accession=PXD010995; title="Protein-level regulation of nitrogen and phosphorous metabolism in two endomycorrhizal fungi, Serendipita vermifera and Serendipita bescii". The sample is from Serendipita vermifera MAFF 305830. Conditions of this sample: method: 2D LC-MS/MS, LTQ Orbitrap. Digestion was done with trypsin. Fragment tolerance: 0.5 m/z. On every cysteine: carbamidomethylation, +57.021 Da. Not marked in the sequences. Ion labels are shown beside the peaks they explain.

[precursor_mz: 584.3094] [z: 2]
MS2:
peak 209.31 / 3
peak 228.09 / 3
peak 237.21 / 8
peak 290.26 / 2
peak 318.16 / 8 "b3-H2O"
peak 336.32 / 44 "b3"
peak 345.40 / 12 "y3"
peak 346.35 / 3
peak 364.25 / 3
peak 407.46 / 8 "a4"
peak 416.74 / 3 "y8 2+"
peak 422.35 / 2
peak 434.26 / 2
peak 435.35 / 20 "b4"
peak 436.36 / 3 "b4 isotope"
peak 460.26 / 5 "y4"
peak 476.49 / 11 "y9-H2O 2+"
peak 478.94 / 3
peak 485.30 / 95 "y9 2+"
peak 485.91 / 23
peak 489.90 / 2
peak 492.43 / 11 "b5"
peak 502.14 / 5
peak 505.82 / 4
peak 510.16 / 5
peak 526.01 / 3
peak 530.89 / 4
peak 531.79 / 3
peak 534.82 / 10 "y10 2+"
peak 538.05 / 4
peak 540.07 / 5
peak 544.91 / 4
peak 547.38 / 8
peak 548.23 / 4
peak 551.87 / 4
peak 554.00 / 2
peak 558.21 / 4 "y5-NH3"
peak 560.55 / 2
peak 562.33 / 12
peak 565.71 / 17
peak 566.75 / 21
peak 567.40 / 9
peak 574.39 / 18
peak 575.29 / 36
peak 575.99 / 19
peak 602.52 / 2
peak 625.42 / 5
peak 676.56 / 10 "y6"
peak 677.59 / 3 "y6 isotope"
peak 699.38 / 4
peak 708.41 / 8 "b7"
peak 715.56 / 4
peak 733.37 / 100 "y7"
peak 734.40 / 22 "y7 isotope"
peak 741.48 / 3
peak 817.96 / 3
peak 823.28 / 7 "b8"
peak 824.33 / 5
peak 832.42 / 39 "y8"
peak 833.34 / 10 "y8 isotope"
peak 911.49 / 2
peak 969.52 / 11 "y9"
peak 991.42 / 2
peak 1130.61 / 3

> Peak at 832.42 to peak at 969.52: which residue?
Gap of 137.10 observed, consistent with residue mass 137.06 for histidine (H).

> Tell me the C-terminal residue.
Arginine [R].

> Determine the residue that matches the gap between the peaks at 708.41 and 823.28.
Gap of 114.87 observed, consistent with residue mass 115.03 for aspartate (D).

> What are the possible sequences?
VVHVGTDDLGR
Chance of being right: 0.99

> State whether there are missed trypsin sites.
It has none.